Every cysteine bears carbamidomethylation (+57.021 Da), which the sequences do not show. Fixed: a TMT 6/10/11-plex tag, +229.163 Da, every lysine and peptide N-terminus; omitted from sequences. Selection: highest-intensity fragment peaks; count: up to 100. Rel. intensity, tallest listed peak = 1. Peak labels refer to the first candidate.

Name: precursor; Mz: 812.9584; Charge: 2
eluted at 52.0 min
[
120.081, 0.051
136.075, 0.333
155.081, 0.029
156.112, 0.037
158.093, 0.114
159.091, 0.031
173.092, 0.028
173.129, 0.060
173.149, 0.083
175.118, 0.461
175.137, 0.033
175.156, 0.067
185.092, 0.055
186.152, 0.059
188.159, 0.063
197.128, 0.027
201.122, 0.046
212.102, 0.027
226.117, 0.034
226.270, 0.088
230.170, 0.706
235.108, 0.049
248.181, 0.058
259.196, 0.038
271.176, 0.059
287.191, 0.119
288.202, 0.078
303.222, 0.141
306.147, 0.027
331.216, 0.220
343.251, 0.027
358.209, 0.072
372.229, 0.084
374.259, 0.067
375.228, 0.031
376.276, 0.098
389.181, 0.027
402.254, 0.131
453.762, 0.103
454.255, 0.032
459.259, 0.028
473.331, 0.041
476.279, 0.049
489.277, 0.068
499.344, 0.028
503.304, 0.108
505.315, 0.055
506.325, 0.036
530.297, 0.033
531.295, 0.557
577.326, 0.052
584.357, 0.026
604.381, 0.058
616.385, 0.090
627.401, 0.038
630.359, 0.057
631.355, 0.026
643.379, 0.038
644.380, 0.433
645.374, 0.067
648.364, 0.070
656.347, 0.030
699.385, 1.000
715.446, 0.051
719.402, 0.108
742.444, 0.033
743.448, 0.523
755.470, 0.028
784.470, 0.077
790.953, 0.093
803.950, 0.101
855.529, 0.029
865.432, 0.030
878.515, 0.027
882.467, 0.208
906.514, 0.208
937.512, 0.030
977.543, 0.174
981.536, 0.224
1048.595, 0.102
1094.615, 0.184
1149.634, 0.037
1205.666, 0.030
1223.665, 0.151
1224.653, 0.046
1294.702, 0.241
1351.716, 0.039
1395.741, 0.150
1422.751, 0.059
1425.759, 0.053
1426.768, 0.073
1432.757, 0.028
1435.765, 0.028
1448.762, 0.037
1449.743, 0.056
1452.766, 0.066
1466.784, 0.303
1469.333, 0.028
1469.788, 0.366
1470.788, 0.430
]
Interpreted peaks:
y1: 175.118
y2: 288.202
y3: 375.228
y4: 476.279
y5: 577.326
y6: 648.364
y7: 719.402
y8: 882.467
y9: 981.536
y10: 1094.615
y11: 1223.665
y12: 1294.702
b1: 331.216
b2: 402.254
b3: 531.295
b4: 644.380
b5: 743.448
b6: 906.514
b7: 977.543
b8: 1048.595
b9: 1149.634
y1-NH3: 158.093
y2-NH3: 271.176
y3-NH3: 358.209
y4-NH3: 459.259
y6-H2O: 630.359
y8-NH3: 865.432
a1: 303.222
a2: 374.259
a3: 503.304
a4: 616.385
a6: 878.515
precursor-H2O(2+): 803.950
internal AT-H2O: 155.081
internal AT: 173.092
internal SL-CO: 173.129
internal SL: 201.122
internal YA: 235.108
immonium Y: 136.075
tag ion: 230.170
First choice: TAEIVYAATTSLR - very high, 99%
Modified residues: only the fixed ones; Chemical formula: C69[13C]4H122N17[15N]O23; Monoisotopic mass: 1623.9035 Da; Explained intensity: 56%; Protein: Dual E2 ubiquitin-conjugating enzyme/E3 ubiquitin-protein ligase BIRC6 (BIRC6, Q9NR09); Position in protein: 4484-4496; Species: Homo sapiens; Observed mass: 1623.902 Da

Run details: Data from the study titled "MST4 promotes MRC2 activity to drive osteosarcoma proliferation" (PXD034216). The sample derives from Homo sapiens. Experimental condition: strain: SaOS-2; material: osteosarcoma cells; tmt mix: MST4 overexpression and empty vector control, three replicates each. Enzymatic digestion was performed using trypsin. The instrument was Orbitrap Fusion, and the fragmentation method was HCD.